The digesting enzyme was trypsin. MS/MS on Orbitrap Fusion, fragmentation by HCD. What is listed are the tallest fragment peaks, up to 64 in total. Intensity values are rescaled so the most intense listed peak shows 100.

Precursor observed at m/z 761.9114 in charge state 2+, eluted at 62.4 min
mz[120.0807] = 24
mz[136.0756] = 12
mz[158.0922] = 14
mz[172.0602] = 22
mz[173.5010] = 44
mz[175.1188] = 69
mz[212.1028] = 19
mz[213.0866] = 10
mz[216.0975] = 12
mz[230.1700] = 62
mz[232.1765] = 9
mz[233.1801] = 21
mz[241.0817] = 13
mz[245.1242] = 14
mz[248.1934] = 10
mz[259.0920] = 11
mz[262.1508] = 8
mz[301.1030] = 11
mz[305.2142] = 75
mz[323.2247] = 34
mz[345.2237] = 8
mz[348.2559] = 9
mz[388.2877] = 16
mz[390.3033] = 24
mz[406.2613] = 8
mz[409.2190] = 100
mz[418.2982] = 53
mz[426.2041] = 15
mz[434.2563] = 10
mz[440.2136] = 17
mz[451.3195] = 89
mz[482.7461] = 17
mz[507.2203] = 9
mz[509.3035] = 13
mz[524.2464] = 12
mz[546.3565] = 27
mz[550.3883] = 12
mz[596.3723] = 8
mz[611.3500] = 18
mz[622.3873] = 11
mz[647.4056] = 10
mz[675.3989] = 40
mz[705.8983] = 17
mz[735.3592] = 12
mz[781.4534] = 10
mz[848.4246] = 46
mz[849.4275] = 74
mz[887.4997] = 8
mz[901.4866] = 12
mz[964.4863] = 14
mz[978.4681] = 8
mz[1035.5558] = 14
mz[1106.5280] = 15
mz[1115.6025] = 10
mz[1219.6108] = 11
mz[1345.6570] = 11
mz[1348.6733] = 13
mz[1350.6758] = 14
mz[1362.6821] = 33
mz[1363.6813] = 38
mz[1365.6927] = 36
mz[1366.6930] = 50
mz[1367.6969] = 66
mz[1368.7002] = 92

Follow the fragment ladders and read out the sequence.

The neutral mass of the precursor (m/z 761.9114, 2+) is 1521.808 Da.

Beginning at water plus a proton (19.018), read the y ions from the C-terminus:
y1 175.1188: +156.1010 = R
y2 262.1508: +87.0320 = S
y3 409.2190: +147.0682 = F
y4 524.2464: +115.0274 = D
y ion 848.4246: +324.1782 = residues left unassigned
From the last y ion to the whole peptide (MH+): 674.39 = residues left unassigned

We read the b series from the N-terminus, starting from a proton (1.007):
b1 418.2982: +417.2909 = L/I with the terminal +304.21
b2 546.3565: +128.0583 = Q
b3 675.3989: +129.0424 = E

Reading, N- to C-terminus: (+304.21)-LQE{324.1782}DFSR (unresolved stretches are given as masses). L stands for leucine or isoleucine, which have the same mass.

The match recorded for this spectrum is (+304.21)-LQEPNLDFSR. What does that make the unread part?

324.1782 = PNL (calculated 324.180)
The whole peptide comes to 1521.811 Da, against 1521.808 measured.

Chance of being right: 0.99
Peaks accounted for: 175.1188 -> y(1) +R; 262.1508 -> y(2) +S; 409.2190 -> y(3) +F; 524.2464 -> y(4) +D; 848.4246 -> y(7) +PNL; 418.2982 -> b(1) +(+304.21)-L; 546.3565 -> b(2) +Q; 675.3989 -> b(3) +E; 158.0922 -> y(1)-NH3; 245.1242 -> y(2)-NH3; 507.2203 -> y(4)-NH3; 390.3033 -> a(1); 647.4056 -> a(3); 440.2136 -> int. PNLD; 120.0807 -> F immonium; 305.2142 -> tag ion